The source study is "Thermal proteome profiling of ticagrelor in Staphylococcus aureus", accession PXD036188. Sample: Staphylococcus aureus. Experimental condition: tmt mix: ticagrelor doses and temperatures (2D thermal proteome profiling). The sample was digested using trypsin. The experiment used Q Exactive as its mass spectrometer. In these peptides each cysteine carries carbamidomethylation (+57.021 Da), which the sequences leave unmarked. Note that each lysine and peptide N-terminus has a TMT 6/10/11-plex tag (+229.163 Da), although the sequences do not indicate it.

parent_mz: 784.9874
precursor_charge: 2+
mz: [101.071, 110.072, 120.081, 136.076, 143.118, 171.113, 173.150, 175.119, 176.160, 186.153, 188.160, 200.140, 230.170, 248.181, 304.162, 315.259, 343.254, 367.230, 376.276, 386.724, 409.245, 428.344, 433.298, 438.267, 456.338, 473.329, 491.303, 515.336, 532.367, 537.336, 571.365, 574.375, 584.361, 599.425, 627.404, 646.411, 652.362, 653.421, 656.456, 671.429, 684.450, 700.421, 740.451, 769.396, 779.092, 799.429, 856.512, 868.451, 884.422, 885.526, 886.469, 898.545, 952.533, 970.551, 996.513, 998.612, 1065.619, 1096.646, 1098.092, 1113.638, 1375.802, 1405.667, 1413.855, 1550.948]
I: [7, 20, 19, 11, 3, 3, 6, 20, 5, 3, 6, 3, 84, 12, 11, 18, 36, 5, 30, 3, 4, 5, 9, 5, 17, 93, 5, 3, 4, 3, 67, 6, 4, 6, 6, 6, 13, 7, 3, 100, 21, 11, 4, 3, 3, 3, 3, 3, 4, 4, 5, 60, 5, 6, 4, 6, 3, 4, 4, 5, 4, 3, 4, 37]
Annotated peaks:
y(1) 376.276
y(2) 473.329
y(3) 574.375
y(4) 671.429
y(6) 885.526
y(7) 998.612
y(8) 1113.638
b(1) 343.254
b(2) 456.338
b(3) 571.365
b(4) 684.450
b(6) 898.545
b(8) 1096.646
y(4)-H2O 653.421
a(1) 315.259
a(2) 428.344
a(4) 656.456
intact tag 230.170
Proposed peptide: LIDIVN(+0.98)PTPK
ID confidence: 98%
Modified residues: deamidation on N6
Mass error: +0.7 ppm
Backbone bonds with an ion: 8 of 9
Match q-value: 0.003
Protein's organism: Staphylococcus aureus
Measured neutral mass: 1567.960 Da